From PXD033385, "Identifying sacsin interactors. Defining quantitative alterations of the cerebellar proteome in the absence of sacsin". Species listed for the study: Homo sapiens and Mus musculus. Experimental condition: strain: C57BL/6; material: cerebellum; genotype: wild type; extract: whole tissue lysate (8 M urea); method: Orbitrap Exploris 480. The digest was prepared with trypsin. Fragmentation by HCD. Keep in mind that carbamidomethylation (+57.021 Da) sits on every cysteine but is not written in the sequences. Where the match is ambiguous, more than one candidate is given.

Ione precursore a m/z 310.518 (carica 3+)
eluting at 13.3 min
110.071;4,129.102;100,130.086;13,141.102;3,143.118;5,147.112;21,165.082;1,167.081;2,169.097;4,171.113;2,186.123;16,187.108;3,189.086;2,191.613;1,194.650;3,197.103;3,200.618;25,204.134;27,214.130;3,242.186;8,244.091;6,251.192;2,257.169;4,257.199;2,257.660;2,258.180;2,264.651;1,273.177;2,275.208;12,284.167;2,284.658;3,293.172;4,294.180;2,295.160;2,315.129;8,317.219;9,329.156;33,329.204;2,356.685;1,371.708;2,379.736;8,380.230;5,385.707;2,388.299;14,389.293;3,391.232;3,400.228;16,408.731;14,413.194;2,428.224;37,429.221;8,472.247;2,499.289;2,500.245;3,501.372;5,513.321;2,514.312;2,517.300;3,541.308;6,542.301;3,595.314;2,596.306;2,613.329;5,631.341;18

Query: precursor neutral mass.
(m/z − 1.00728) × 3 = 928.532 Da.

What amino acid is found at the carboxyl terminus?
Lysine, symbol K.

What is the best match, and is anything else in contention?
LGKNEAIGK (prob. 99%)

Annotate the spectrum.
y(1) 147.112, y(2) 204.134, y(3) 317.219, y(5) 517.300, y(6) 631.341, y(8)^2 408.731, b(2) 171.113, b(6) 613.329, y(1)-H2O 129.102, y(1)-NH3 130.086, y(2)-H2O 186.123, y(2)-NH3 187.108, y(5)-H2O 499.289, y(7)-NH3^2 371.708, b(3)-H2O^2 141.102, b(6)-H2O 595.314, b(6)-NH3 596.306, a(2) 143.118, internal NEA 315.129

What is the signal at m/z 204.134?
The signal at m/z 204.134 corresponds to y(2), namely the last 2 residues (GK), charge 1+.